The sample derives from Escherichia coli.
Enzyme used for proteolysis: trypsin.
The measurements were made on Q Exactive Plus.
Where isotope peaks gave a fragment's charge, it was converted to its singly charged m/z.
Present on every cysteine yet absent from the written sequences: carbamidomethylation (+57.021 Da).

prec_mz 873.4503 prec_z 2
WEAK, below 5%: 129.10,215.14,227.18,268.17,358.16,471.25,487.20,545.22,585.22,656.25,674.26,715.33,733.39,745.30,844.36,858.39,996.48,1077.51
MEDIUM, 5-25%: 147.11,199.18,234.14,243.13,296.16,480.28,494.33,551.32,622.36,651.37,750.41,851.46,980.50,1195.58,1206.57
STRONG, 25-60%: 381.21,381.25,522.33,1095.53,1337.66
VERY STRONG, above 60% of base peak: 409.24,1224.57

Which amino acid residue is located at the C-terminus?
Residue: lysine (K).

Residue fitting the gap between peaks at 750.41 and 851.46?
The gap comes to 101.05. The residue that fits is threonine (T), residue mass 101.05.

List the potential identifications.
(-17.03)-QLALIEDETQAAVFSK - 99%

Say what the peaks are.
1224.57 -> y11, 409.24 -> b4, 1095.53 -> y10, 1337.66 -> y12, 381.21 -> y3, 381.25 -> a4, 522.33 -> b5, 480.28 -> y4, 234.14 -> y2, 851.46 -> y8, 296.16 -> b3, 1195.58 -> b11, 1206.57 -> y11-H2O, 622.36 -> y6, 551.32 -> y5, 980.50 -> y9, 494.33 -> a5, 750.41 -> y7, 243.13 -> internal IE, 199.18 -> internal LI-CO, 147.11 -> y1, 651.37 -> b6, 227.18 -> internal LI, 996.48 -> b9, 129.10 -> y1-H2O, 268.17 -> a3, 358.16 -> internal IED, 733.39 -> y7-NH3, 487.20 -> internal IEDE, 215.14 -> internal IE-CO, 1077.51 -> y10-H2O

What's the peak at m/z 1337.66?
The peak at m/z 1337.66 is assigned to y12, which represents the last 12 residues (IEDETQAAVFSK), charge 1+.

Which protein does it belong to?
Uncharacterized protein YecF (yecF, P0AD07), residues 48 to 63.

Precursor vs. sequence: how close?
Computed m/z 873.4514, giving -1.3 ppm error.